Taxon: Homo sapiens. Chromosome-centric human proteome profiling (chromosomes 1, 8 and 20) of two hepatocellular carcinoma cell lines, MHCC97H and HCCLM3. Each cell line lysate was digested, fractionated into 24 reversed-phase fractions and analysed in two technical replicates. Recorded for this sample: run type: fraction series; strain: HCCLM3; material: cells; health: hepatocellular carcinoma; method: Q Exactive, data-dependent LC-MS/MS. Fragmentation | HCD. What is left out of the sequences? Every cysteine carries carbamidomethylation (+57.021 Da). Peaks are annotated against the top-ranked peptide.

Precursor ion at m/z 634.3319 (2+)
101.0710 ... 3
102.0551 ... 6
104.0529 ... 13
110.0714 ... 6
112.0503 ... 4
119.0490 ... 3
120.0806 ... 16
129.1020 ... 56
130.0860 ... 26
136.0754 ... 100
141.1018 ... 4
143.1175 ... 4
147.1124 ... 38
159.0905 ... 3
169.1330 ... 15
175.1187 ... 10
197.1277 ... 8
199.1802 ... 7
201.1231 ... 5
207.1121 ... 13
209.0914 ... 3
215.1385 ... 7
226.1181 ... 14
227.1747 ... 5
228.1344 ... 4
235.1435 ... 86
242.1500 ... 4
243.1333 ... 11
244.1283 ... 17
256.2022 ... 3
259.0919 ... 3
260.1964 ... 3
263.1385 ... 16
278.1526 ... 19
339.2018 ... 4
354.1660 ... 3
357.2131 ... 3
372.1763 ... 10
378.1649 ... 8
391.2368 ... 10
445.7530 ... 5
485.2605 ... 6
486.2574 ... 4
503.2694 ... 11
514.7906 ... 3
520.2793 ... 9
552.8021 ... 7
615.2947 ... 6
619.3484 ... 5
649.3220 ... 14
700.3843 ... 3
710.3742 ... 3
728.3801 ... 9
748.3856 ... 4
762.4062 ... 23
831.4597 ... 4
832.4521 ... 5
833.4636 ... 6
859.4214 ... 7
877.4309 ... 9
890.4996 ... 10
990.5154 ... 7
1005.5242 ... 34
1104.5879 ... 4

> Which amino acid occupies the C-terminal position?
Lysine, i.e. K.

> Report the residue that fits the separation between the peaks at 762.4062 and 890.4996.
The gap equals 128.0934 and corresponds to lysine (K), which has a residue mass of 128.0950.

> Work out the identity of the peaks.
* 147.11 = y1+
* 278.15 = y2+
* 391.24 = y3+
* 520.28 = y4+
* 649.32 = y5+
* 762.41 = y6+
* 890.50 = y7+
* 445.75 = y7++
* 1005.52 = y8+
* 503.27 = y8++
* 1104.59 = y9+
* 552.80 = y9++
* 263.14 = b2+
* 378.16 = b3+
* 619.35 = b5+
* 748.39 = b6+
* 877.43 = b7+
* 990.52 = b8+
* 129.10 = y1-H2O+
* 130.09 = y1-NH3+
* 859.42 = b7-H2O+
* 235.14 = a2+
* 215.14 = int LE-CO
* 243.13 = int LE
* 244.13 = int DK
* 259.09 = int EE
* 354.17 = int LEE-H2O
* 357.21 = int DKL
* 372.18 = int LEE
* 485.26 = int LEEL
* 486.26 = int DKLE
* 102.06 = imm E
* 104.05 = imm M
* 136.08 = imm Y

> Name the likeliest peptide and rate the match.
{"YVDKLEELMK": "high, 99%"}